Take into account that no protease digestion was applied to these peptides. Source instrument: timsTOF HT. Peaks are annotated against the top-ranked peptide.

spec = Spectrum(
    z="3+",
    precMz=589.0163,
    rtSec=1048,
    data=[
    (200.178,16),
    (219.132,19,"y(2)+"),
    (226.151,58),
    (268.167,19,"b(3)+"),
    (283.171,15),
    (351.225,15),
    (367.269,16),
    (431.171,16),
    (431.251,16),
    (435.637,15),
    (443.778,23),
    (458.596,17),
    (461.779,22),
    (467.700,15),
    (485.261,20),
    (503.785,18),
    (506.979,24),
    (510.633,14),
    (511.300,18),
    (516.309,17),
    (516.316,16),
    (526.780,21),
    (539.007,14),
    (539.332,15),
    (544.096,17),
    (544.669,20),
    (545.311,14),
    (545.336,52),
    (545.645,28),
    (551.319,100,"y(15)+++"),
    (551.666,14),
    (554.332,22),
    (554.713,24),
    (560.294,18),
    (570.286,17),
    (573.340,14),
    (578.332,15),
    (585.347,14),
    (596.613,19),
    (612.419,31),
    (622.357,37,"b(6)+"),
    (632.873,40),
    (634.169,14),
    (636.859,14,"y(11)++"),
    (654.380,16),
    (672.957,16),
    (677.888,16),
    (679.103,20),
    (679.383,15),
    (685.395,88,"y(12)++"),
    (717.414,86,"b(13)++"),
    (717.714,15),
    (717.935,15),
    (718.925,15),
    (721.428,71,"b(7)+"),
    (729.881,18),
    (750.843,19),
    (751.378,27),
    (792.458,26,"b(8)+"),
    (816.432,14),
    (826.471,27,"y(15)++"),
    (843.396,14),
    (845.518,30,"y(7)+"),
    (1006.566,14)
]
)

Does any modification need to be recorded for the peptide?
No modifications to list.

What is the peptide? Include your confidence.
LGPKPEVAQQTRKILS (prob. 99%)